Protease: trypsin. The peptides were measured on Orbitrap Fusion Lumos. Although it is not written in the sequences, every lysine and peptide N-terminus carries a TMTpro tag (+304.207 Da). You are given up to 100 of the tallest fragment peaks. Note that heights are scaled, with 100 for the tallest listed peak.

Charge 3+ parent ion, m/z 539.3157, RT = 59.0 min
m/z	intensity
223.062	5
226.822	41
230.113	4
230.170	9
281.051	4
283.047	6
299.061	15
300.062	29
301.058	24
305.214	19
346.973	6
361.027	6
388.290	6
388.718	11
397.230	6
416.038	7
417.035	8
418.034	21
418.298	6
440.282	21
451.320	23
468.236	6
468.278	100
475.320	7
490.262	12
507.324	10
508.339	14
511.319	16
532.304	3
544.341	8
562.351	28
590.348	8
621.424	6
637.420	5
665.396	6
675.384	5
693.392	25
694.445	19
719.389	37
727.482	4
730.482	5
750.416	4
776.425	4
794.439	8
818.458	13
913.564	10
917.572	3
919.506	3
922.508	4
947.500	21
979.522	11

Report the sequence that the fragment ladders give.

The precursor m/z of 539.3157 at charge 3+ translates to a neutral mass of 1614.925 Da.

y series | from C-terminus | start H2O + H+ (19.018):
y1 451.320: +432.302 = K(+304.21)
y3 637.420: +186.100 = tentatively S + V, order unknown
y4 694.445: +57.025 = G
MH+ minus the last y ion: 921.49 = a stretch that the mass alone does not identify

b series, read from the N-terminus, starting from a proton (1.007):
b1 418.298: +417.291 = L/I with the terminal +304.21
b2 475.320: +57.022 = G
b3 562.351: +87.031 = S
b4 693.392: +131.041 = M
b5 794.439: +101.047 = T
b7 979.522: +185.083 = tentatively A + N, or G + Q, order unknown
Whole peptide (MH+, less water) minus the last b ion: 618.40 = tentatively K(+304.21) + W, order unknown

The complement of y 694.445 lies 128.06 from b 794.439: Q

These steps get as far as LGSMTQG[gap 186.100]K, leaving the gaps open. Each L may be isoleucine.

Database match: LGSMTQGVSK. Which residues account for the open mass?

The gap of 186.100 is VS, calculated 186.100.
The whole peptide comes to 1614.926 Da, against 1614.925 measured.

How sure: 99%
Fragment ions: 562.351 -> b3+; 693.392 -> b4+; 451.320 -> y1+; 694.445 -> y4+; 305.214 -> whole tag; 979.522 -> b7+; 544.341 -> b3-H2O+; 794.439 -> b5+; 475.320 -> b2+; 418.298 -> b1+; 665.396 -> a4+; 637.420 -> y3+; 675.384 -> b4-H2O+; 776.425 -> b5-H2O+